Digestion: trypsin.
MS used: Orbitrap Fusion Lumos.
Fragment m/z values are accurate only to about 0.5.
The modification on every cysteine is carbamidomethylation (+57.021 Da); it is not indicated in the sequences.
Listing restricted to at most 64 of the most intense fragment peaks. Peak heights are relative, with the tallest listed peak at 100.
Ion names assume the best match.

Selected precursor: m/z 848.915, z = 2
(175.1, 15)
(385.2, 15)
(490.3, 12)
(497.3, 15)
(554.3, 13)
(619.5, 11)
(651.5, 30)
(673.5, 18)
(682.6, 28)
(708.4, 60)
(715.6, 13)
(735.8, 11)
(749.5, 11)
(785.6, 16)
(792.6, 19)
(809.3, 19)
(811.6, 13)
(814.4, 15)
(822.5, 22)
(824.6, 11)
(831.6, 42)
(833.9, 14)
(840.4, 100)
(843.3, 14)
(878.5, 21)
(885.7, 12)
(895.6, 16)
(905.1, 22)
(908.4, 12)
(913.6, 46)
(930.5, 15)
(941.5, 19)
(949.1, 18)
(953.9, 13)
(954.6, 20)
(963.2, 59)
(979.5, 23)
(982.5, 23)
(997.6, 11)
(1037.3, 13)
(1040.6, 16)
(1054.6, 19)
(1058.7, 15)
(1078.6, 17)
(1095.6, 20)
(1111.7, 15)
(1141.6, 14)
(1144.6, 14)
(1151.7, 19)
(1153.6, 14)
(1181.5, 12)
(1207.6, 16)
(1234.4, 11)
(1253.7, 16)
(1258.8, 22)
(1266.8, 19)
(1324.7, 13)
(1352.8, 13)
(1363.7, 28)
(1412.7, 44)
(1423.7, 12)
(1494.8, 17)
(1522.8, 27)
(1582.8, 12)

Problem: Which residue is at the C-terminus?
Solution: R (arginine).

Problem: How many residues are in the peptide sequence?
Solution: 14 residues.

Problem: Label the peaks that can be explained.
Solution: 175.1: y1; 490.3: y4; 619.5: y5; 715.6: b6; 878.5: y7-17; 895.6: y7; 982.5: y8; 1078.6: b9; 1111.7: y9; 1207.6: b10; 1258.8: y10; 1412.7: y12; 1522.8: b13

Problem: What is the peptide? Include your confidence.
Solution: KRGPFESFEEVSER
Confidence: 99%

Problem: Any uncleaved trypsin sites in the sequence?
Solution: Yes: after K1 and R2 (2 in all).

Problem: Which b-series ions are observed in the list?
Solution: b6, b9, b10 and b13.

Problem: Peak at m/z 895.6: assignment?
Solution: The ion at m/z 895.6 is y7, corresponding to the last 7 residues (FEEVSER), charge 1+.

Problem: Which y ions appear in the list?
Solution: y1, y4, y5, y7, y8, y9, y10 and y12.